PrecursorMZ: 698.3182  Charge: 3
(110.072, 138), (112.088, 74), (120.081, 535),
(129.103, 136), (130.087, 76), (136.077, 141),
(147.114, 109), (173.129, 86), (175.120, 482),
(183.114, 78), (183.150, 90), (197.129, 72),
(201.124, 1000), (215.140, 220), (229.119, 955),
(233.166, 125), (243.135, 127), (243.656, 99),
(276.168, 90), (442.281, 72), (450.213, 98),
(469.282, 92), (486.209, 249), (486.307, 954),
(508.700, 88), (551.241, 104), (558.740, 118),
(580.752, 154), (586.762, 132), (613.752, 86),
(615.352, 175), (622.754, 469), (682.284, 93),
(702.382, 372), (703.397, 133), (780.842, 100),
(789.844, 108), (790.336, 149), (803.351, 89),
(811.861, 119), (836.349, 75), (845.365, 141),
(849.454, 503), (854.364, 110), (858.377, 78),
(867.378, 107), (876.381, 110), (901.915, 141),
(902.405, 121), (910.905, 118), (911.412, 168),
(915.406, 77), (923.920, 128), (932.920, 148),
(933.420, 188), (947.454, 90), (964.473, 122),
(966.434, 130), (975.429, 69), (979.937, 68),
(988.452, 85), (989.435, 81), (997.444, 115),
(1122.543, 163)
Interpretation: VEIESLFDGTDFSEPLTR, carrying a calcium ion in place of two protons (+37.947 Da) at an undetermined site - good
Peak labels:
y1: 175.120
y2: 276.168
y4: 486.307
y4^2: 243.656
y5: 615.352
y6: 702.382
y7: 849.454
y8: 964.473
y10: 1122.543
y14^2: 811.861
y15^2: 876.381
y16^2: 932.920
y17^2: 997.444
b2: 229.119
y4-17: 469.282
y8-17: 947.454
y14-17^2: 803.351
y15-18^2: 867.378
y16-18^2: 923.920
a2: 201.124
internal LT-18: 197.129
internal LT: 215.140
internal EI: 243.135
imm(R-17): 112.088
imm(F): 120.081
y16^2 M+1: 933.420

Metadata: Protease used: trypsin. Note that fragmentation was by HCD.